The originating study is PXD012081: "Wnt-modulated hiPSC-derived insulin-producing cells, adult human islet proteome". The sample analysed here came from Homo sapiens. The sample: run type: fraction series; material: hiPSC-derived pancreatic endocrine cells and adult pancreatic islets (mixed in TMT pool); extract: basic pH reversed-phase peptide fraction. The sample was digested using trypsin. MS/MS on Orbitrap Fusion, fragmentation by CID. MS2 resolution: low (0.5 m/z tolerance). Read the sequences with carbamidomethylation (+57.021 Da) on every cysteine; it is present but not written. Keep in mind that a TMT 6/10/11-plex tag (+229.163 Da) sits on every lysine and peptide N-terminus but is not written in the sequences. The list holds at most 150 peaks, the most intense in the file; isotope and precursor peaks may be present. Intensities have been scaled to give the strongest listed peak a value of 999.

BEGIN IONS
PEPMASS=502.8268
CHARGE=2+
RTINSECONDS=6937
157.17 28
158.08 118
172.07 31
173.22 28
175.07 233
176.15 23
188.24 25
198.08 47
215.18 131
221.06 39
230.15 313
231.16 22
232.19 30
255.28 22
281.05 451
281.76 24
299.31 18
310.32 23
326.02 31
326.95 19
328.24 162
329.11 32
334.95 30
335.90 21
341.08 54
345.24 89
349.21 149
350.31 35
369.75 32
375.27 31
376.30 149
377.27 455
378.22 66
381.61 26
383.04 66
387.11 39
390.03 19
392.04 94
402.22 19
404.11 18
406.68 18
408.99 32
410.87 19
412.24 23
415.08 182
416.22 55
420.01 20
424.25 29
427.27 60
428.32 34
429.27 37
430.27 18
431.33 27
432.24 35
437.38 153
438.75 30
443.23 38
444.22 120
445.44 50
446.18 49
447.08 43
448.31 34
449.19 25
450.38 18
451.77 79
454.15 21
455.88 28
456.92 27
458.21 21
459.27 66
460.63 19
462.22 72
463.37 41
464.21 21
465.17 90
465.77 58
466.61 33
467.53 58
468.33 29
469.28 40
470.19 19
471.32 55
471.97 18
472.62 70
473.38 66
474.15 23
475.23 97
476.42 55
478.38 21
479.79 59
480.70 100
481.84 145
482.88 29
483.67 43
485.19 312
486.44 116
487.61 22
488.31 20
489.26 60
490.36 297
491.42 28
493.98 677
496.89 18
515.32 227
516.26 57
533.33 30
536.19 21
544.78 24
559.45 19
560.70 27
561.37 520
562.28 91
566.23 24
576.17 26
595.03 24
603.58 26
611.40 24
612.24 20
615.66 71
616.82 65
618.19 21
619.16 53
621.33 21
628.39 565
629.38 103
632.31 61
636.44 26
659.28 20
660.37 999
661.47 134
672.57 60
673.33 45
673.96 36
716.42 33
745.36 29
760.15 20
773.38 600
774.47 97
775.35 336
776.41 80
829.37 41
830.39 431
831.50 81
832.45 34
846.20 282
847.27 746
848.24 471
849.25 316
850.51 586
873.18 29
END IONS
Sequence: FLAVLGR 0.99
Monoisotopic mass: 1003.6381 Da | Share of listed intensity explained: 44% | Bond coverage: 6 of 6 | Observed mass: 1003.639 Da | Order not shown by the fragments: none
Peak labels:
* 175.07 = y1
* 232.19 = y2
* 345.24 = y3
* 444.22 = y4
* 515.32 = y5
* 628.39 = y6
* 377.27 = b1
* 490.36 = b2
* 561.37 = b3
* 660.37 = b4
* 773.38 = b5
* 830.39 = b6
* 158.08 = y1-NH3
* 215.18 = y2-NH3
* 328.24 = y3-NH3
* 427.27 = y4-NH3
* 611.40 = y6-NH3
* 349.21 = a1
* 533.33 = a3
* 493.98 = precursor-H2O++
* 378.22 = b1 M+1
* 491.42 = b2 M+1
* 516.26 = y5 M+1
* 562.28 = b3 M+1
* 629.38 = y6 M+1
* 661.47 = b4 M+1
* 774.47 = b5 M+1
* 831.50 = b6 M+1